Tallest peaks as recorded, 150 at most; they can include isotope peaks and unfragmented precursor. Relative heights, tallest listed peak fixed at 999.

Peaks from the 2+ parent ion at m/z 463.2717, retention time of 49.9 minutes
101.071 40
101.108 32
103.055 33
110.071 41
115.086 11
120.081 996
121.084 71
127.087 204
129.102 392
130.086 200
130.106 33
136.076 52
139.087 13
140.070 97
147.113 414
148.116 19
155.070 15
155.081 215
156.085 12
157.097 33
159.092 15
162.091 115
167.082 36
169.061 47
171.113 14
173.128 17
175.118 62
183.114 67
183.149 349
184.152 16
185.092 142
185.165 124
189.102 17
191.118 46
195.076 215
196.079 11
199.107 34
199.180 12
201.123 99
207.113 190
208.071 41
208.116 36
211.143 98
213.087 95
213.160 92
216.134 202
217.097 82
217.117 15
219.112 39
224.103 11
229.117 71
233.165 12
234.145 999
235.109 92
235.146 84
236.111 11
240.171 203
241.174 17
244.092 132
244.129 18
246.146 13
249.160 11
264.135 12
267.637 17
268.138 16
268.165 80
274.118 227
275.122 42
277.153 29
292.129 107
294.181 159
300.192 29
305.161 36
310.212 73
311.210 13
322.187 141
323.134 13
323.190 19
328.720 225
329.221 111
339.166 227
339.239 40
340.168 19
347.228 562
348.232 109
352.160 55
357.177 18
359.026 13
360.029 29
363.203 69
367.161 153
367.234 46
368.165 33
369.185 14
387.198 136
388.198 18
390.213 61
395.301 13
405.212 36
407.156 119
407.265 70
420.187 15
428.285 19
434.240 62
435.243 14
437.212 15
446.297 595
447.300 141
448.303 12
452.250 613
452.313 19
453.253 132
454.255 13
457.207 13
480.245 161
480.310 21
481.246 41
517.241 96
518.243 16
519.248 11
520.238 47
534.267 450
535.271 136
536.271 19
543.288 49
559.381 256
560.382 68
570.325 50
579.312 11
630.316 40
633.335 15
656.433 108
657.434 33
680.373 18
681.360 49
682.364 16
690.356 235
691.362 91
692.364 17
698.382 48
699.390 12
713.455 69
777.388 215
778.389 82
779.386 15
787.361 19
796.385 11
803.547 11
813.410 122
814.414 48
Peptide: (-17.03)-QTGPIVISK [very strong, 99%]
Modifications: cyclisation to pyroglutamate on the N-terminus
Calculated mass: 924.5280 Da
Matched intensity: 47%
Bond coverage: 7 of 8
Protein's organism: Drosophila melanogaster
Neutral mass: 924.529 Da
Peaks accounted for: 101.07 is Q immonium, 101.11 is K immonium, 129.10 is y_1-H2O+, 130.09 is y_1-NH3+, 130.11 is y_1-H2O+ isotope, 147.11 is y_1+, 148.12 is y_1+ isotope, 185.09 is a_2+, 195.08 is b_2-H2O+, 196.08 is b_2-H2O+ isotope, 213.09 is b_2+, 216.13 is y_2-H2O+, 217.12 is y_2-NH3+, 234.15 is y_2+, 235.15 is y_2+ isotope, 268.17 is int GPI, 300.19 is int VIS, 310.21 is int PIV, 328.72 is y_6++, 329.22 is y_3-H2O+, 339.17 is a_4+, 340.17 is a_4+ isotope, 347.23 is y_3+, 348.23 is y_3+ isotope, 367.16 is b_4+, 367.23 is int GPIV, 368.17 is b_4+ isotope, 428.29 is y_4-H2O+, 446.30 is y_4+, 447.30 is y_4+ isotope, 448.30 is y_4+ 2nd isotope, 452.25 is a_5+, 453.25 is a_5+ isotope, 454.26 is a_5+ 2nd isotope, 480.25 is b_5+, 481.25 is b_5+ isotope, 559.38 is y_5+, 560.38 is y_5+ isotope, 579.31 is b_6+, 656.43 is y_6+, 657.43 is y_6+ isotope, 713.46 is y_7+

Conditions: Sample source (organism): Drosophila melanogaster. The protein sample was treated with trypsin for digestion. Setup: Q Exactive, HCD.